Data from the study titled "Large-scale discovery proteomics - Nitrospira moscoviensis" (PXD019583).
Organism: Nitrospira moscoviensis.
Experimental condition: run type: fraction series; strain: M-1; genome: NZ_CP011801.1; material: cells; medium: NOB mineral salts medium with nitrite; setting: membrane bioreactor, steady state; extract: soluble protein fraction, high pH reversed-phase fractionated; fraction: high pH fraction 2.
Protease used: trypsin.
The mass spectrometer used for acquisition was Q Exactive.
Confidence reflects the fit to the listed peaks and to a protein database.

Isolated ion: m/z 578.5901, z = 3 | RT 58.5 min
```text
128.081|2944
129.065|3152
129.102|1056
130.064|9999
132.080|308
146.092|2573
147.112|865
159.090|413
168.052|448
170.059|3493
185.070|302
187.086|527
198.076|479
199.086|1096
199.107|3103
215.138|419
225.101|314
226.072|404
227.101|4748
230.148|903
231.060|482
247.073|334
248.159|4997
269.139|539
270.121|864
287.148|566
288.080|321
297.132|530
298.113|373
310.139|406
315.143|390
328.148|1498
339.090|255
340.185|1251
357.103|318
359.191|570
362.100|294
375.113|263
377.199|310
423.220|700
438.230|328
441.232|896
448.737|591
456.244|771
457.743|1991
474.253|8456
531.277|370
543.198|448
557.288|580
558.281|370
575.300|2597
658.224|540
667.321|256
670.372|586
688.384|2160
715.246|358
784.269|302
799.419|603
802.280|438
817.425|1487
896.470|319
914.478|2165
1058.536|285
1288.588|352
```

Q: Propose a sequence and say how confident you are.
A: QWMDDGSPELTPETK
ID confidence: 99%
Other candidates: none close

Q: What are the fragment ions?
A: 147.112 [y1] | 248.159 [y2] | 377.199 [y3] | 474.253 [y4] | 575.300 [y5] | 688.384 [y6] | 817.425 [y7] | 914.478 [y8] | 457.743 [y8²⁺] | 1058.536 [y10] | 1288.588 [y12] | 315.143 [b2] | 129.102 [y1-H2O] | 230.148 [y2-H2O] | 359.191 [y3-H2O] | 456.244 [y4-H2O] | 557.288 [y5-H2O] | 670.372 [y6-H2O] | 799.419 [y7-H2O] | 896.470 [y8-H2O] | 448.737 [y8-H2O²⁺] | 297.132 [b2-H2O] | 298.113 [b2-NH3] | 543.198 [b4-H2O] | 658.224 [b5-H2O] | 715.246 [b6-H2O] | 802.280 [b7-H2O] | 287.148 [a2] | 199.107 [int(TP)] | 215.138 [int(LT)] | 227.101 [int(PE)] | 231.060 [int(DD)] | 247.073 [int(MD)] | 288.080 [int(DDG)] | 310.139 [int(TPE-H2O)] | 328.148 [int(TPE)] | 340.185 [int(PEL)] | 362.100 [int(MDD)] | 375.113 [int(DDGS)] | 441.232 [int(PELT)] | 667.321 [int(PELTPE)] | 159.090 [imm W]

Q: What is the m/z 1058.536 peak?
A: Identity of m/z 1058.536: y10 - the last 10 residues (GSPELTPETK), charge 1+.

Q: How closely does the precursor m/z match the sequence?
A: A theoretical m/z of 578.5944 puts the error at -7.5 ppm.

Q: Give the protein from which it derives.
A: Putative Nitrite oxidoreductase, alpha subunit (NITMOv2_4033, A0A0K2GIJ5), residues 142 to 156; number of other genes with the same peptide: 3.